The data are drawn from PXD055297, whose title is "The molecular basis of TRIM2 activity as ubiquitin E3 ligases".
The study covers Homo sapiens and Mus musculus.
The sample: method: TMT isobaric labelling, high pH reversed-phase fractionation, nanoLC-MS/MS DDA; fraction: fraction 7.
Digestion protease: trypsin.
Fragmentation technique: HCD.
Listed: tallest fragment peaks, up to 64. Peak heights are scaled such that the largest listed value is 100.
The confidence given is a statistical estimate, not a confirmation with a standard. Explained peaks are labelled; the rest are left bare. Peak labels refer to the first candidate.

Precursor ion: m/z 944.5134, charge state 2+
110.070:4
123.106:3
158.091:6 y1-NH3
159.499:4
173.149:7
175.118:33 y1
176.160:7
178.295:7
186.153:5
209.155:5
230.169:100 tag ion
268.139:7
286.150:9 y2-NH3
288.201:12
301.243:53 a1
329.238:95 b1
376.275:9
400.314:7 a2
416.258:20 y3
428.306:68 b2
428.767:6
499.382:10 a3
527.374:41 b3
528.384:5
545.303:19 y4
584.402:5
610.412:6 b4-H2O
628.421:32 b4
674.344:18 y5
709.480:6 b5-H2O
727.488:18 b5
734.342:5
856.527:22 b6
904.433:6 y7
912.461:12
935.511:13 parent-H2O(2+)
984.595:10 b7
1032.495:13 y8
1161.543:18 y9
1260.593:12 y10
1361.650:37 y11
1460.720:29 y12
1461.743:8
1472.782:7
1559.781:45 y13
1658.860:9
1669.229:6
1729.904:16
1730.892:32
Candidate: [TMT6plex]-VVVTVEQTEEELQR
Probability: 99%
Competing matches: none
Modified residues: a TMT 6/10/11-plex tag on the N-terminus
Calculated mass: 1887.0152 Da
Precursor mass error: -1.6 ppm
Protein: Serine palmitoyltransferase 1 (Sptlc1, O35704)
Position in protein: 446-459
Protein's organism: Mus musculus
Stretches of unproven order: T8-E9, L12-Q13